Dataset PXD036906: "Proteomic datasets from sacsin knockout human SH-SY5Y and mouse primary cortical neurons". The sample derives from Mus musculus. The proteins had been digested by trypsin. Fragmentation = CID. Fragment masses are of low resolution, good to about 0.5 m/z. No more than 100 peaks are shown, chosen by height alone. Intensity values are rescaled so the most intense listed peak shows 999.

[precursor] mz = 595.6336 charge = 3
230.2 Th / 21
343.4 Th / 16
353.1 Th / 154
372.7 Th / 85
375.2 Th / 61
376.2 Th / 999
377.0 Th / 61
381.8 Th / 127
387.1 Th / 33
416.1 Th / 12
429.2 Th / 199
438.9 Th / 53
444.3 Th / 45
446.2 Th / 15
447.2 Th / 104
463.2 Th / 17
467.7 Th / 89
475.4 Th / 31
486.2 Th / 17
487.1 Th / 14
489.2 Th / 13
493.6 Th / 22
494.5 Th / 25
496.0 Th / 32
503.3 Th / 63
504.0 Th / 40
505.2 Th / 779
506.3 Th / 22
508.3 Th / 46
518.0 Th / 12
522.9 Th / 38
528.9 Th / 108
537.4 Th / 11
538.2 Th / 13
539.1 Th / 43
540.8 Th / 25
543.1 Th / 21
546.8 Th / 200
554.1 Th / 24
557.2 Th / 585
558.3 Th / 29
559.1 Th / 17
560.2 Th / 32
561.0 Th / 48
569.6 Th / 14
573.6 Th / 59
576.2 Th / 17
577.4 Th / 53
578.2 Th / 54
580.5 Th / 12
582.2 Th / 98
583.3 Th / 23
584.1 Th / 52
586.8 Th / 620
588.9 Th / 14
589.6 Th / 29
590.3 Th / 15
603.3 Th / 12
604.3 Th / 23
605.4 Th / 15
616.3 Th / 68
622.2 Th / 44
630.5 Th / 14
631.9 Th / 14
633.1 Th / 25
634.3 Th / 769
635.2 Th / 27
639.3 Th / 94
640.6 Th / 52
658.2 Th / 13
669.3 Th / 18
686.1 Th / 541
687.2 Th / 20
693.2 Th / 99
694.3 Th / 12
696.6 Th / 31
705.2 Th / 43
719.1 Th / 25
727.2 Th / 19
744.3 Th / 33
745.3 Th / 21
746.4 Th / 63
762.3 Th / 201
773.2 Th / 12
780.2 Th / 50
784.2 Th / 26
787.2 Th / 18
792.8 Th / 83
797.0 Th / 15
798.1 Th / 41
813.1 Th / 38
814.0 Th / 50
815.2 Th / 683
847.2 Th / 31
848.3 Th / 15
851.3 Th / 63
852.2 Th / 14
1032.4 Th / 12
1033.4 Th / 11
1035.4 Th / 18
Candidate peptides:
1. AEPPLNASAGDQEEK(+229.16) | 0.99
Error: -0.1 ppm
Intensity explained: 43%
Protein: Hypoxia up-regulated protein 1 (Hyou1, Q9JKR6)
Residues: 926-940
Protein's organism: Mus musculus
Observed mass: 1783.879 Da
What each peak is:
y(1) 376.2
y(4)^2 or b(8)-H2O^2 381.8
y(6)^2 467.7
y(2) 505.2
y(2)+i 506.3
b(5) 508.3
y(8)^2 546.8
y(9)^2 582.2
b(6) 622.2
y(3) 634.3
y(3)+i 635.2
y(10)^2 639.3
b(7) 693.2
b(7)+i 694.3
b(14)^2 705.2
y(4) 762.3
b(8) 780.2
y(13)^2 792.8
b(9) 851.3
b(9)+i 852.2